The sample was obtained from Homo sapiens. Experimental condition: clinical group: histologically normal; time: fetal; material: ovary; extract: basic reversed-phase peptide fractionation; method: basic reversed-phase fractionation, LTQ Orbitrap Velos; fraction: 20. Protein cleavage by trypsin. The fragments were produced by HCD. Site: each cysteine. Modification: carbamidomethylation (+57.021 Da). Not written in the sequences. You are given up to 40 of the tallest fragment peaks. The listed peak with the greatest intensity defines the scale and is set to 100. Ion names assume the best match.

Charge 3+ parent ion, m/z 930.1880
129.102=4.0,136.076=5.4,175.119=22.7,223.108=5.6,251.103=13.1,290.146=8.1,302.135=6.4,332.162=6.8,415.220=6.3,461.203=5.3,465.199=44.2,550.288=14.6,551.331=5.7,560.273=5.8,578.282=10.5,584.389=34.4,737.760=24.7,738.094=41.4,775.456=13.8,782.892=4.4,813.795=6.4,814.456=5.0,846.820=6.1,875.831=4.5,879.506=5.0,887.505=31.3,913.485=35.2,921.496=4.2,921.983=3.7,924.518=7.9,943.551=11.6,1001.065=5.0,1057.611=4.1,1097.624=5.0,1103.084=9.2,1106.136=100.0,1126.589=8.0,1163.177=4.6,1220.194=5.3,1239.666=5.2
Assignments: 175.12 y1 +R, 584.39 y5, 551.33 y9(2+), 879.51 y15(2+), 943.55 y16(2+) +K, 1001.07 y17(2+) +D, 1057.61 y18(2+) +L, 1106.14 y19(2+) +P, 1220.19 y21(2+) +DI, 813.80 y21(3+), 846.82 y22(3+) +V, 875.83 y23(3+) +S, 251.10 b2 +YS, 465.20 b4 +VD, 578.28 b5 +I, 1103.08 b19(2+), 1097.62 y19-NH3(2+), 332.16 b3-H2O, 560.27 b5-H2O, 223.11 a2, 550.29 a5, 924.52 parent-NH3(3+), 302.14 int. SVD, 415.22 int. SVDI, 136.08 Y immonium
Possible sequences:
* YSVDIPLDKTVVNKDVFRDPALKR, probability 0.90
Mods: none | Elemental formula: C126H206N34O37 | Calculated mass: 2787.5283 Da | Mass error: +5.0 ppm | Explained intensity: 64% | Precursor neutral mass: 2787.542 Da